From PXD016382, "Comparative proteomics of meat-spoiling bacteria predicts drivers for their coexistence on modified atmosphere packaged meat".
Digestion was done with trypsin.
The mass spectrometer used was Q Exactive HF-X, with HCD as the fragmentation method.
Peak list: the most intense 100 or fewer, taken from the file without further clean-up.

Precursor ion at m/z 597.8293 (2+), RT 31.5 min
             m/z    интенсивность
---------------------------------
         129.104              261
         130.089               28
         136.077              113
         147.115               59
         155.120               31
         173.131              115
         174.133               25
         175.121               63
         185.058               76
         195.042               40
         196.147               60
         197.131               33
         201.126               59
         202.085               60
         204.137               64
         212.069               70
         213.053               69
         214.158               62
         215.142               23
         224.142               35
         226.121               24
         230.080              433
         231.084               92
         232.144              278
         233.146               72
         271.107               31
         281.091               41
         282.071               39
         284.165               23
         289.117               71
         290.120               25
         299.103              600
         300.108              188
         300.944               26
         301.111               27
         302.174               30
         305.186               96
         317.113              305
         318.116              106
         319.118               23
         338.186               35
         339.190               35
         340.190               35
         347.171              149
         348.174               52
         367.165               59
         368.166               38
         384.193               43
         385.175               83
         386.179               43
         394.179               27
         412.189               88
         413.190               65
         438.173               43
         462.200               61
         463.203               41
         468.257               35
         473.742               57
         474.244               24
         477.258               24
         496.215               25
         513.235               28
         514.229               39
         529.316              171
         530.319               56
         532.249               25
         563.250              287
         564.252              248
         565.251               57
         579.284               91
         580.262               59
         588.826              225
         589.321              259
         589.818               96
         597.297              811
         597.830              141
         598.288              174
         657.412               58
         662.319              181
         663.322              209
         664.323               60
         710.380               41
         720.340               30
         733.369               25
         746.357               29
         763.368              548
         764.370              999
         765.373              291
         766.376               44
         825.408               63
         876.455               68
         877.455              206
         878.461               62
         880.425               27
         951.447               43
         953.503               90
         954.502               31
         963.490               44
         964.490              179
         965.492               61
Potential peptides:
* QIKDIYETGK, 90%
Calculated monoisotopic mass: 1193.6292 Da
Matched intensity: 16%
Cleavages seen: 6 of 9
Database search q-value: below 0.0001
Precursor neutral mass: 1193.644 Da
Identified fragments: 129.10: y1-H2O, 130.09: y1-NH3, 136.08: immonium Y, 147.12: y1, 204.14: y2, 214.16: a2, 224.14: b2-H2O, 305.19: y3, 477.26: y8^2+, 579.28: y5-H2O, 588.83: precursor-H2O^2+, 589.32: precursor-NH3^2+, 589.82: precursor-NH3^2+ isotope, 597.83: precursor^2+, 710.38: y6, 825.41: y7, 953.50: y8, 954.50: y8 isotope
Probable second peptide in the scan: DNSITVTDDGR (2+), giving 175.12: y1, 230.08: b2, 232.14: y2, 317.11: b3, 347.17: y3, 462.20: y4, 563.25: y5, 662.32: y6, 763.37: y7, 876.46: y8, 963.49: y9